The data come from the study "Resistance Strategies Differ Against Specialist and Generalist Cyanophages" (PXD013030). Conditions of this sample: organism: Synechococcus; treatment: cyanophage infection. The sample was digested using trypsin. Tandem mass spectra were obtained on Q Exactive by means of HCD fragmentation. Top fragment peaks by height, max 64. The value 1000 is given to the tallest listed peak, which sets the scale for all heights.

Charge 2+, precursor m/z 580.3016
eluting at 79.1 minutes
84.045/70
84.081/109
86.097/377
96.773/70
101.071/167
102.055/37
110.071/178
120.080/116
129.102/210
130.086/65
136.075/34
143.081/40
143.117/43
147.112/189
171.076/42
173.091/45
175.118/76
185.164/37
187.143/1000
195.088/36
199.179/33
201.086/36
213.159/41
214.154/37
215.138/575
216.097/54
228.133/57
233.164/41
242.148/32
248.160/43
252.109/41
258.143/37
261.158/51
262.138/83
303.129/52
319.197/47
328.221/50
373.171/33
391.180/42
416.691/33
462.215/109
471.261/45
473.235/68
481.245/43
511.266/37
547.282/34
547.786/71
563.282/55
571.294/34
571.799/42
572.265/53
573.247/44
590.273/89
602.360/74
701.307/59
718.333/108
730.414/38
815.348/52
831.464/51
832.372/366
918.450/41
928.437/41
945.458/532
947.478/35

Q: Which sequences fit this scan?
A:
1. TLLNQQAEDK | secure, 99%

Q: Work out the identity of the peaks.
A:
Imm-E-H2O: 84.045
Imm-K-NH3: 84.081
Imm-L/I: 86.097
Imm-Q: 101.071
Imm-E: 102.055
y1-H2O: 129.102
y1-NH3: 130.086
y1: 147.112
AE-CO internal: 173.091
a2: 187.143
AE internal: 201.086
b2: 215.138
LN internal: 228.133
y2: 262.138
b3: 328.221
y3-H2O: 373.171
y3: 391.180
y7²⁺: 416.691
y4: 462.215
y8²⁺: 473.235
p-H2O²⁺: 571.294
p-H2O²⁺ 13C: 571.799
y5-H2O: 572.265
y5-NH3: 573.247
y5: 590.273
y6-NH3: 701.307
y6: 718.333
y7-NH3: 815.348
y7: 832.372
y8-NH3: 928.437
y8: 945.458

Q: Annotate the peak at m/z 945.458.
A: Identity of m/z 945.458: y8 - the last 8 residues (LNQQAEDK), charge 1+.

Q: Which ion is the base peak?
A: m/z 187.143 is assigned as a2, that is, the first 2 residues (TL), charge 1+, minus CO.